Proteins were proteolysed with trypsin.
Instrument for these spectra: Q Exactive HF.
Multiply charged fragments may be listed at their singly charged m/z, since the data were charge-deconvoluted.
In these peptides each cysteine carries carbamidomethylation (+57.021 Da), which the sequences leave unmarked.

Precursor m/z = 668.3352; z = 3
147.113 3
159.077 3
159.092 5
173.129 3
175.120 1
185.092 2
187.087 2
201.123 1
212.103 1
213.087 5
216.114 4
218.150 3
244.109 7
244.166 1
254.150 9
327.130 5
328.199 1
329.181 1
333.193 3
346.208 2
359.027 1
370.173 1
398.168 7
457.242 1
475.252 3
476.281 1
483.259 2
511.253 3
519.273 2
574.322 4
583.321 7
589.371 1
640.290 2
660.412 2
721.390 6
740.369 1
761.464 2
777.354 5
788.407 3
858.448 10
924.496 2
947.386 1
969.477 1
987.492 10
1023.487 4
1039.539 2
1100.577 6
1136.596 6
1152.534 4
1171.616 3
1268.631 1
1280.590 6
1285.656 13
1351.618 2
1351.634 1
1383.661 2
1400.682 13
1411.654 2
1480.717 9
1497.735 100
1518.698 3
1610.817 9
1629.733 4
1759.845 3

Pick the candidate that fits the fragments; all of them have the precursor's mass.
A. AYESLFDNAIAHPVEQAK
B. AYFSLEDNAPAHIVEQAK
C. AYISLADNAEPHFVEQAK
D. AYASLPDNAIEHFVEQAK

D, which is AYASLPDNAIEHFVEQAK.

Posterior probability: 99%
Peak assignments:
ion	m/z
y1	147.113
int. AS	159.077
int. PD-CO	185.092
y2-NH3	201.123
int. PD	213.087
y2	218.150
int. PDN	327.130
y3-H2O	328.199
y3-NH3	329.181
y3	346.208
int. PDNA	398.168
y4-H2O	457.242
y4	475.252
int. PDNAI	511.253
y5	574.322
y6	721.390
y13-H2O^2+	740.369
y7	858.448
y8-H2O	969.477
y8	987.492
y9	1100.577
y10	1171.616
y11-NH3	1268.631
y11	1285.656
y12-NH3	1383.661
y12	1400.682
y13-NH3	1480.717
y13	1497.735
y14	1610.817